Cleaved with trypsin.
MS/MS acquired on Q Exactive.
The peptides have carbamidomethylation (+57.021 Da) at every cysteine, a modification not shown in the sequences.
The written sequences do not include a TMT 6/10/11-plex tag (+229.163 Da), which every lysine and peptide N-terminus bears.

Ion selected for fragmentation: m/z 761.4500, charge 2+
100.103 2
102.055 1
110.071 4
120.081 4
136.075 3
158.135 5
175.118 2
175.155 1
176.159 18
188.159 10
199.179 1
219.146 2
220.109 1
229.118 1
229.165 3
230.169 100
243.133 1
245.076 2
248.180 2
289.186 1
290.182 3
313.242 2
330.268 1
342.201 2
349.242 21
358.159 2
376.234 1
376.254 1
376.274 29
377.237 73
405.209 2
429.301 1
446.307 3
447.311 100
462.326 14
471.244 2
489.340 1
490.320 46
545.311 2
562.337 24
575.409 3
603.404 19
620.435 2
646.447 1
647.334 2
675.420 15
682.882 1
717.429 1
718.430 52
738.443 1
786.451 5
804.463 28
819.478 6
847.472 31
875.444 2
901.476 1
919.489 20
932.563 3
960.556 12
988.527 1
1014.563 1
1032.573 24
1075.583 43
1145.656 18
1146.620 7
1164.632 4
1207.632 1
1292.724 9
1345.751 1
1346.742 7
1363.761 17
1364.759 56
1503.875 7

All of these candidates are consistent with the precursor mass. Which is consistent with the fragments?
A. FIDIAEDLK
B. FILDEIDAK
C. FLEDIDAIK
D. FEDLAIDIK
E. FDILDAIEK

Best fit: B

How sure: 99%
Fragment assignments: 230.169 whole tag, 447.311 y2, 377.237 b1, 718.430 b4, 490.320 b2, 1075.583 b7, 847.472 b5, 376.274 y1, 804.463 y5, 1032.573 y7, 562.337 y3, 349.242 a1, 919.489 y6, 603.404 b3, 1145.656 y8, 675.420 y4, 462.326 a2, 960.556 b6, 1146.620 b8, 819.478 a5, 786.451 y5-18, 120.081 imm(F), 575.409 a3, 932.563 a6, 358.159 LDE internal, 471.244 ILDE internal, 245.076 DE internal, 545.311 y3-17, 342.201 ILD internal, 102.055 imm(E), 229.118 LD internal, 429.301 y2-18, 243.133 EI internal, 901.476 y6-18, 1014.563 y7-18